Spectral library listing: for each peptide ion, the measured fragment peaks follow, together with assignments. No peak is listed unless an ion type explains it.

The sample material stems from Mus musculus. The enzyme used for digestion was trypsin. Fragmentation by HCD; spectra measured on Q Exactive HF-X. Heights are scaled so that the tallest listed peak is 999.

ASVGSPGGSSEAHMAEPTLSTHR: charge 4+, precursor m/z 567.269
- (157.097, 176) int VG
- (159.077, 258) b2
- (175.119, 425) y1
- (240.134, 294) b3-H2O
- (244.130, 144) int SVG
- (299.137, 99) int GSPG
- (406.224, 268) y7++
- (413.227, 139) y3
- (500.256, 555) y4
- (613.343, 324) y5
- (622.292, 604) y18+++
- (714.393, 216) y6
- (811.442, 999) y7
- (884.406, 565) y17++
- (932.940, 202) y18++
- (940.485, 250) y8
- (1011.523, 386) y9
- (1142.569, 234) y10
Conf.: 0.99

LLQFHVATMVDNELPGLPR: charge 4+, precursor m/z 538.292
- (175.120, 900) y1
- (199.181, 996) a2
- (255.145, 747) y2-NH3
- (270.169, 999) y5++
- (442.277, 940) y4
- (639.362, 396) b5
- (738.430, 389) b6
- (809.462, 420) b7
- (892.510, 266) b8-H2O
- (910.512, 466) b8
- (1023.537, 291) b9-H2O
- (1041.549, 418) b9
- (1255.646, 300) b11
Conf.: 0.99

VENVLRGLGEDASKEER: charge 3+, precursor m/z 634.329
- (143.118, 332) int GL-CO
- (171.113, 280) int GL
- (175.119, 699) y1
- (185.165, 312) int VL-CO
- (201.124, 653) a2
- (213.160, 188) int VL
- (228.135, 130) int GLG
- (229.118, 304) b2
- (304.162, 182) y2
- (343.161, 114) b3
- (360.186, 126) y6++
- (433.205, 119) y3
- (561.303, 114) y4
- (719.364, 287) y6
- (730.377, 283) y13++
- (779.911, 213) y14++
- (836.935, 999) y15++
- (901.456, 551) y16++
- (1182.605, 113) b11
Conf.: 0.99